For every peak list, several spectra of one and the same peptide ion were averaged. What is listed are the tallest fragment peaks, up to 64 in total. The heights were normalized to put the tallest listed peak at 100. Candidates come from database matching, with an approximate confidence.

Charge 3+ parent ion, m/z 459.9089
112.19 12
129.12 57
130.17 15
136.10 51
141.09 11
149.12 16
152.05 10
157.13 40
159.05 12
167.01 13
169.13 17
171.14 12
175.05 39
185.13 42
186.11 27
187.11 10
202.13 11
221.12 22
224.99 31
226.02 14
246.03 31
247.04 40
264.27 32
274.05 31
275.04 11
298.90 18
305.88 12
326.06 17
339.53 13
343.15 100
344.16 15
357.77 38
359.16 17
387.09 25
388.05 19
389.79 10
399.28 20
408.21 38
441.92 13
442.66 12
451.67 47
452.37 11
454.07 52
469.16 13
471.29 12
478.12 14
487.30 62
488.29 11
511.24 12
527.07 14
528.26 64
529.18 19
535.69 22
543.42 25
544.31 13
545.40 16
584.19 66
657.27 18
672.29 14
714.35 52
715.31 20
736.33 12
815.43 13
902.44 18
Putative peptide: QYLASTGEGKPAR
Match confidence: 99%
Also possible: n/a
Molecular formula: C59H96N18O20; Explained intensity: 44%; Bond coverage: 10 of 12
What each peak is:
m/z 136.10: Y immonium
m/z 157.13: y1-H2O
m/z 175.05: y1
m/z 246.03: y2
m/z 274.05: b2-H2O
m/z 343.15: y3
m/z 357.77: y7++
m/z 408.21: y8++
m/z 451.67: y9++
m/z 471.29: y4
m/z 487.30: y10++
m/z 511.24: y5-NH3
m/z 528.26: y5
m/z 529.18: y5 13C
m/z 657.27: y6
m/z 714.35: y7
m/z 715.31: y7 13C
m/z 815.43: y8
m/z 902.44: y9

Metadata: Material from Zea mays was analysed. Peptide fragmentation: HCD. Fragment m/z values are accurate only to about 0.5.